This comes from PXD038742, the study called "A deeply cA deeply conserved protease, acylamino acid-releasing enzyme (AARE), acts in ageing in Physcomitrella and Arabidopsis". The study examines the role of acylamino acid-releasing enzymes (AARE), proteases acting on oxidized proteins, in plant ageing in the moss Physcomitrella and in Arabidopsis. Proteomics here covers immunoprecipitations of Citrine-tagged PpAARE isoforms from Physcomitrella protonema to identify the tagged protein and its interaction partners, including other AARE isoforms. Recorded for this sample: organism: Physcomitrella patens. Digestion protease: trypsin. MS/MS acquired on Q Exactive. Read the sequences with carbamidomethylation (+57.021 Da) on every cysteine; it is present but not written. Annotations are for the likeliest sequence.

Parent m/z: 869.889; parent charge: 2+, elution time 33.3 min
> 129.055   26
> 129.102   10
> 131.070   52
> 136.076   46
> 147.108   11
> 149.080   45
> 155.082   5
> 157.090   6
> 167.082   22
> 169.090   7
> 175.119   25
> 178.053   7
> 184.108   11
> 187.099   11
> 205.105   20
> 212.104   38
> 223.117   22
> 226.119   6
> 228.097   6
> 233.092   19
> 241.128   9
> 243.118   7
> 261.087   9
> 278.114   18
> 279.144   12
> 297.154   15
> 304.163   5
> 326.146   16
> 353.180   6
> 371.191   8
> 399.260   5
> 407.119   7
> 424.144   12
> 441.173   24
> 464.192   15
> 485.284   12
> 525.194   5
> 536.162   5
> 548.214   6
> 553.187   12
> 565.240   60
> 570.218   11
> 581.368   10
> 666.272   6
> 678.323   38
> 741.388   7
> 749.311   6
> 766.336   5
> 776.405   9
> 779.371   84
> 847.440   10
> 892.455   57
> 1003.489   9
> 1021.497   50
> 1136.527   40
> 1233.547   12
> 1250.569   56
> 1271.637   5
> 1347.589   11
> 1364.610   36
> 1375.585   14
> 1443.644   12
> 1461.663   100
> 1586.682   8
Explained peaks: 175.119: y1+ +R, 304.163: y2+ +E, 464.192: y3+ +C, 565.240: y4+ +T, 678.323: y5+ +I, 779.371: y6+ +T, 892.455: y7+ +L, 1021.497: y8+ +E, 1136.527: y9+ +D, 1250.569: y10+ +N, 1364.610: y11+ +N, 1461.663: y12+ +P, 278.114: b2+ +YN, 548.214: y4-NH3+, 1003.489: y8-H2O+, 1233.547: y10-NH3+, 1347.589: y11-NH3+, 1443.644: y12-H2O+, 261.087: b2-NH3+, 184.108: int. NP-CO, 212.104: int. NP, 326.146: int. NPN, 441.173: int. PNND, 570.218: int. PNNDE, 136.076: immonium Y
Candidate: YNPNNDELTITCER 0.99
Modifications: only the fixed ones | Molecular formula: C71H111N21O28S | Share of listed intensity explained: 63% | Bonds covered: 12 of 13 | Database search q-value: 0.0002 | Precursor neutral mass: 1737.763 Da | Residues whose order the peaks leave open: Y1-N2